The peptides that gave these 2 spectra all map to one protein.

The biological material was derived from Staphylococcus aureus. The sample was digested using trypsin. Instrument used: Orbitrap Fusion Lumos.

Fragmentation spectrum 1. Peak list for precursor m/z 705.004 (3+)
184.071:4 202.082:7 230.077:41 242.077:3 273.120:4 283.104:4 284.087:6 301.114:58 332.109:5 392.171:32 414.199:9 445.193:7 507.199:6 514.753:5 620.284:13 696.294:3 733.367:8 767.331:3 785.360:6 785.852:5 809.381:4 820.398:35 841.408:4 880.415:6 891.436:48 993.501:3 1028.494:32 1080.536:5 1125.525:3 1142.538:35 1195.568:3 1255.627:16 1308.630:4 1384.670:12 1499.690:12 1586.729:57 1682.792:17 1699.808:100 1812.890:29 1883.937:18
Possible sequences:
1. NDAILSDELNHASIIDGC(cam)R	99%
Annotated peaks: 1699.81 (y15), 301.11 (b3), 1586.73 (y14), 891.44 (y8), 230.08 (b2), 820.40 (y7), 1142.54 (y10), 392.17 (y3), 1028.49 (y9), 1812.89 (y16), 1883.94 (y17), 1682.79 (y15-NH3), 1255.63 (y11), 620.28 (y5), 1384.67 (y12), 1499.69 (y13), 414.20 (b4), 733.37 (y6), 445.19 (int LSDE), 202.08 (a2), 507.20 (y4), 284.09 (b3-NH3), 514.75 (y9++), 332.11 (int SDE), 273.12 (a3), 283.10 (b3-H2O), 841.41 (y15-H2O++)

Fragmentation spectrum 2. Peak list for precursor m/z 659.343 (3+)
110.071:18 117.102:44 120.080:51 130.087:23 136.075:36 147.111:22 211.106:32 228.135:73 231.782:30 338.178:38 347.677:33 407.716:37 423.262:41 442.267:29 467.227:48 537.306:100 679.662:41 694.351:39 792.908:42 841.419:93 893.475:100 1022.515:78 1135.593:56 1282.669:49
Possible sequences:
1. VQSLHEFLEENINYLK	99%
Annotated peaks: 537.31 (y4), 893.48 (y7), 841.42 (b7), 1022.52 (y8), 228.14 (b2), 1135.59 (y9), 120.08 (immonium F), 1282.67 (y10), 467.23 (int SLHE), 423.26 (y3), 694.35 (b6), 136.08 (immonium Y), 347.68 (b6++), 211.11 (b2-NH3), 130.09 (y1-NH3), 147.11 (y1), 110.07 (immonium H)

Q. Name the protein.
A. Putative pyridoxal phosphate-dependent acyltransferase (SAV0550, P60121).

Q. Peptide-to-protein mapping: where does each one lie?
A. VQSLHEFLEENINYLK (2-17), NDAILSDELNHASIIDGCR (125-143).

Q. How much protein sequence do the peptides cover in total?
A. The protein has 395 residues and they cover 35 of them (9%).